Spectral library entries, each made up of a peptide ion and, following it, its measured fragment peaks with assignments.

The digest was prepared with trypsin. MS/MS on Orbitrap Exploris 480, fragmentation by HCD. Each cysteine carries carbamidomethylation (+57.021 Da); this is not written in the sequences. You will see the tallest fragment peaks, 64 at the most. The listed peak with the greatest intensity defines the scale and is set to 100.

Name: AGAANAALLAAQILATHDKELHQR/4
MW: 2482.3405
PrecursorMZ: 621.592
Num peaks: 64
101.071 18 a2+
115.087 10 int AA-CO
120.081 20
129.066 30 b2+
143.082 15 int AA
155.082 24
157.134 18 int AL-CO
175.119 13 y1+
185.129 20 int AL
186.087 20 int AN
196.060 11
200.103 58 b3+
227.175 9 int LL
243.145 12 a4+
256.166 11 int AAL
257.124 27 int AAN
271.140 21 b4+
298.213 9 int ALL
303.101 47
340.162 10
368.157 20 b5-NH3+
416.185 18
439.193 16 b6-NH3+
440.238 8 y3+
456.221 9 b6+
506.309 8
510.232 17 b7-NH3+
524.620 12
527.259 8 b7+
531.776 10 y8++
553.322 11 y4+
577.985 9
582.302 17 y9++
589.344 10
615.342 11 y16+++
617.818 42 y10++
623.315 12 b8-NH3+
640.341 22 b8+
663.849 11
674.360 69 y11++
730.902 59 y12++
736.403 9 b9-NH3+
753.427 16 b9+
785.928 8 y13-H2O++
786.420 23 y13-NH3++
786.922 25 y13-NH3++ 13C
794.932 30 y13++
795.434 35 y13++ 13C
810.459 12 y6+
824.464 9 b10+
826.504 63
830.450 73 y14++
857.457 9 y15-NH3++
865.969 86 y15++
866.470 100 y15++ 13C
922.511 62 y16++
925.480 11 y7+
939.589 20
979.054 24 y17++
1014.573 17 y18++
1062.545 11 y8+
1163.589 13 y9+
1234.633 11 y10+
1347.721 8 y11+
Confidence: 0.99

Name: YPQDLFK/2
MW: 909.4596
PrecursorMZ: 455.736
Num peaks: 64
101.071 3 imm Q
102.055 4
110.071 19
119.049 3
120.081 20 imm F
129.102 19 y1-H2O+
130.086 10 y1-NH3+
136.076 100 imm Y
147.044 7
147.113 23 y1+
157.134 46
171.113 6
175.119 4
185.128 10
195.088 4
226.119 7 int PQ
226.155 8
233.128 8 a2+
244.165 48
261.123 3 b2+
294.181 7 y2+
308.172 3
320.136 3
332.693 3
338.146 7
341.145 14 int PQD
355.199 2
357.177 4 int QDL
365.692 6 y6-NH3++
374.206 77 y6++
395.168 6
404.768 3
407.267 7 y3+
426.235 5
430.229 6
480.257 3
488.283 3
492.269 27
504.208 3 b4+
508.251 8
522.293 11 y4+
547.786 2
573.304 4
574.792 2
577.298 11
579.285 4
592.309 16
601.298 6 int PQDLF
607.320 5
619.308 2
621.336 2
632.340 4 y5-H2O+
633.324 8 y5-NH3+
636.308 4
648.851 5
650.351 19 y5+
676.368 9
692.372 4
711.477 6
740.373 6
747.404 51 y6+
789.447 3
846.473 17
940.453 7
Confidence: 0.99

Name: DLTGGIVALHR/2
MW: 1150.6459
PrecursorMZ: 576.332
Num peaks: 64
102.055 4
110.071 8 imm H
120.081 31
129.102 11
130.065 4
136.076 8
143.118 6
147.113 8
157.134 5 int AL-CO
159.076 7 int TG
167.081 6
169.133 6
175.119 21 y1+
183.113 4
185.128 4 int AL
185.165 7 int IV-CO
187.144 7 int LT-CO
195.076 9
196.061 5
197.128 4 int LT-H2O
201.123 100 a2+
205.097 5
213.160 5 int IV
215.139 5 int LT
216.098 10 int TGG
229.118 50 b2+
259.075 7
263.139 5
284.160 7
301.187 14
310.176 6
312.155 5 b3-H2O+
312.178 15 y2+
329.182 8 int LTGG
330.166 10 b3+
355.684 9
369.177 5 b4-H2O+
383.240 7 y7++
411.751 12 y8++
425.262 14 y3+
426.199 6 b5-H2O+
428.736 5
444.209 13 b5+
453.270 7 y9-H2O++
462.274 32 y9++
491.781 5
496.299 43 y4+
517.263 4
529.299 5 a6+
539.280 4 b6-H2O+
557.294 5 b6+
564.315 4
567.326 8 precursor-H2O++
595.368 73 y5+
597.302 4
708.451 15 y6+
765.473 30 y7+
786.434 7
822.494 88 y8+
848.415 9
856.466 6
873.415 4
874.416 11
923.542 67 y9+
Confidence: 0.99

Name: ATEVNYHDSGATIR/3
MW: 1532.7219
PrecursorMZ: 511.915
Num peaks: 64
100.076 22
101.071 6
102.055 21 imm E
110.060 7
110.071 35 imm H
115.087 7
120.081 50
127.087 11
129.102 14
136.076 22 imm Y
143.082 6
144.081 7
145.097 34 a2+
147.113 8
155.082 15 b2-H2O+
171.149 6
173.092 24 b2+
175.119 26 y1+
183.113 6
191.118 5
199.180 8
201.123 14
203.103 13
215.139 74
223.155 8
229.118 9
231.097 10
243.134 55
251.150 10
262.118 5
284.124 8 b3-H2O+
289.162 34
343.161 5 int EVN
404.189 21
428.717 25 y8++
460.287 6 y4+
488.308 9
502.274 7
510.249 14 y9++
517.310 6 y5+
519.216 29
567.270 25 y10++
572.754 5
573.372 7
602.332 6
604.342 21 y6+
616.231 8
616.805 34 y11++
633.259 36
672.321 22 y12-H2O++
681.326 28 y12++
719.368 37 y7+
731.849 9 y13++
752.359 6
763.302 10
772.395 17
780.327 100
856.428 32 y8+
881.400 7
885.480 6
891.357 6
909.369 24
1019.489 10 y9+
1133.536 8 y10+
Confidence: 0.99

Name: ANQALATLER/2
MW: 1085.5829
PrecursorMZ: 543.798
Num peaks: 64
101.071 17 imm Q
120.081 4
129.102 18
136.076 30
147.113 2
158.092 4 a2+
169.061 3 b2-NH3+
171.113 6
175.119 14 y1+
185.092 2
185.129 2
186.087 7 b2+
192.102 6
193.097 5
199.108 6
203.066 3
219.113 3
230.150 3
231.061 6
237.123 100
243.108 2
251.103 3
265.118 7
271.116 2
279.097 4
288.203 66
297.120 5 b3-NH3+
314.148 6 b3+
323.135 3
327.202 7
340.162 2
346.088 5
368.156 3 b4-NH3+
385.183 4 b4+
403.231 4
411.727 5
417.246 2 y3+
442.256 5 y8-H2O++
443.141 2
462.250 4
509.151 3
510.777 32
518.294 7 y4+
531.289 8
535.246 2
568.290 7
589.331 20 y5+
625.804 7
674.310 3
674.809 3
683.318 25
694.352 29
702.415 22 y6+
733.352 8
764.849 9
773.452 19 y7+
822.447 13
835.348 2
848.377 2
901.509 7 y8+
923.495 11
963.405 3
1020.547 12
1078.432 8
Confidence: 0.99